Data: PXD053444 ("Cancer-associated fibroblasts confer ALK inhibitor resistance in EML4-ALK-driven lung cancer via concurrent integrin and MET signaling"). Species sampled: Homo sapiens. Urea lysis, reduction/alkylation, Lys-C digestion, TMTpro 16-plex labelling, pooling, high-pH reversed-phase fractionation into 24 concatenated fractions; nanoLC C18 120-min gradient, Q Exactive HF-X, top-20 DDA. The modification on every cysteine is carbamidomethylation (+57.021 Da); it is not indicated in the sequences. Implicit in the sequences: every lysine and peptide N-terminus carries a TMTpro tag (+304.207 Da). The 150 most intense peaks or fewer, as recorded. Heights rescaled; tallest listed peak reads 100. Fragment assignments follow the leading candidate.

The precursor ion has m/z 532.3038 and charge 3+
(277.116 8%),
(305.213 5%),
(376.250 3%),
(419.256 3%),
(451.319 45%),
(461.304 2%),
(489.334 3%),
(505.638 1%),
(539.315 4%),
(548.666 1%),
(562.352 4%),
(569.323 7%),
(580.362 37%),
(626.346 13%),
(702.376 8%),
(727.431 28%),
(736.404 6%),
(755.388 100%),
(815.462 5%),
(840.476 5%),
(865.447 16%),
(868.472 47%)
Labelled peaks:
277.12 internal-FE
305.21 intact tag
451.32 y1+
562.35 y2-H2O+
569.32 b2+
580.36 y2+
626.35 b3+
727.43 y3+
755.39 b4+
840.48 a5+
868.47 b5+
Interpretation: TYGEIFEK
Estimated confidence: confident, 99%
PTMs: only the fixed ones; Molecular formula: C62[13C]14H117N11[15N]4O21; Monoisotopic mass: 1593.8900 Da; Mass error: -0.2 ppm; Intensity explained: 85%; Cleavages seen: 6 of 7; Protein: NADH dehydrogenase [ubiquinone] 1 subunit C2 (NDUFC2, O95298); Neutral mass: 1593.890 Da; Residues the ladder does not order: T1-Y2